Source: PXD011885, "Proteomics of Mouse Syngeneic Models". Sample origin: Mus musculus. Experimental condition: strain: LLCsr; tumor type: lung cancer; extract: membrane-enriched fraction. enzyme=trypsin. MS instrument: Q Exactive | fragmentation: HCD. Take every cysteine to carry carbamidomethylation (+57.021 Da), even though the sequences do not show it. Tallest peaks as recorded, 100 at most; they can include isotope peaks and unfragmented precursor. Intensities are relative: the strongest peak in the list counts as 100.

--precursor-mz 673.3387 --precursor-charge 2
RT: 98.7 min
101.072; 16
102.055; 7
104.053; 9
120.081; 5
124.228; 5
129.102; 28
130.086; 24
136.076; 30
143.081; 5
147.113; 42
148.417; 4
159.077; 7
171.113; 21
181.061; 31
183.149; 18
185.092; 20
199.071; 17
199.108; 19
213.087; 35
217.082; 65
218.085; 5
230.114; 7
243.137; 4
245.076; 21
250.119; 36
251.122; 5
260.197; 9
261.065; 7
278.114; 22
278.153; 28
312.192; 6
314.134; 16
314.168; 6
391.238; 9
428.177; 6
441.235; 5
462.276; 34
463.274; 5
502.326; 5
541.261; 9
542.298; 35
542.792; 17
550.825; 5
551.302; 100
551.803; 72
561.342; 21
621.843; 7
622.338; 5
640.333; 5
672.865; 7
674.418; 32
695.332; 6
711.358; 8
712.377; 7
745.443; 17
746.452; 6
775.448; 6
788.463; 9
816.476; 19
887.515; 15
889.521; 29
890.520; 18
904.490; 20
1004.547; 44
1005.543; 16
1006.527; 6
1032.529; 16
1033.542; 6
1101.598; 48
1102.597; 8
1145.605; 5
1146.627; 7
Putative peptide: DEPDTNLVALMK, 99%
Mass error: +2.5 ppm; Matched intensity: 63%; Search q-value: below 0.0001; Precursor neutral mass: 1344.663 Da
Explained peaks: 102.06 -> Imm-E; 104.05 -> Imm-M; 129.10 -> y1-18; 130.09 -> y1-17; 147.11 -> y1; 171.11 -> internal-VA; 185.09 -> internal-PD-28; 213.09 -> internal-PD; 217.08 -> a2; 218.09 -> a2 iso1; 245.08 -> b2; 278.15 -> y2; 314.13 -> a3; 391.24 -> y3; 428.18 -> internal-PDTN; 462.28 -> y4; 541.26 -> internal-PDTNL; 542.30 -> y10-18^2+; 542.79 -> y10-17^2+; 551.30 -> y10^2+; 551.80 -> y10^2+ iso1; 561.34 -> y5; 640.33 -> internal-PDTNLV; 788.46 -> y7; 889.52 -> y8; 890.52 -> y8 iso1; 1004.55 -> y9; 1005.54 -> y9 iso1; 1101.60 -> y10; 1102.60 -> y10 iso1